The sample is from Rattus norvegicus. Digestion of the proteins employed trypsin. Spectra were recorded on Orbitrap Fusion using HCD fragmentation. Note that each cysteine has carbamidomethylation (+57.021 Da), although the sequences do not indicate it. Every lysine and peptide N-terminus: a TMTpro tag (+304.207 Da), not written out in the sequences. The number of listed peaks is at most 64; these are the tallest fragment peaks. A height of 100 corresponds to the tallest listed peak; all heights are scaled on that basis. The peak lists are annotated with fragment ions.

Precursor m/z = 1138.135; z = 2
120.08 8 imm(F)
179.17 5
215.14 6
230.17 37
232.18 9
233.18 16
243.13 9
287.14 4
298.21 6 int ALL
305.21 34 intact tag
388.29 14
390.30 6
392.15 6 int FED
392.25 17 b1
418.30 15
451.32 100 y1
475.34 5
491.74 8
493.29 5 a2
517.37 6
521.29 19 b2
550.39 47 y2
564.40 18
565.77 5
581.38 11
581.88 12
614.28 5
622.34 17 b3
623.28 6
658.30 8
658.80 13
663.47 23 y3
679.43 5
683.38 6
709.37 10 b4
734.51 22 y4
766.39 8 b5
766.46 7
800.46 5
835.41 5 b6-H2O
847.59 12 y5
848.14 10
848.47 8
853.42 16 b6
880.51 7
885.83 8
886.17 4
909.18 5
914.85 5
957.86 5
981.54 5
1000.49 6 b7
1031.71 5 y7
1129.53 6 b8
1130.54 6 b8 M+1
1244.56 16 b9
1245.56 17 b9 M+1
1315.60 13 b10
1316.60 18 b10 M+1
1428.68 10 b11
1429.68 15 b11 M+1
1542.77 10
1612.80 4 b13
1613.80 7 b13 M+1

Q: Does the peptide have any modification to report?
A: No, none.

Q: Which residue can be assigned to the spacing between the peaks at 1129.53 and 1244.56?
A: The difference is 115.03, which corresponds to aspartate (D), residue mass 115.03.

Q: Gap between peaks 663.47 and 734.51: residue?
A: The residue mass of alanine (A) is 71.04, which matches the gap of 71.04.

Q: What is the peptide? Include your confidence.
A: SETSGSFEDALLAIVK
Confidence: 99%

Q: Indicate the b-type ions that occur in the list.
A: b1, b2, b3, b4, b5, b6, b7, b8, b9, b10, b11 and b13.

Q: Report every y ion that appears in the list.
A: y1, y2, y3, y4, y5 and y7.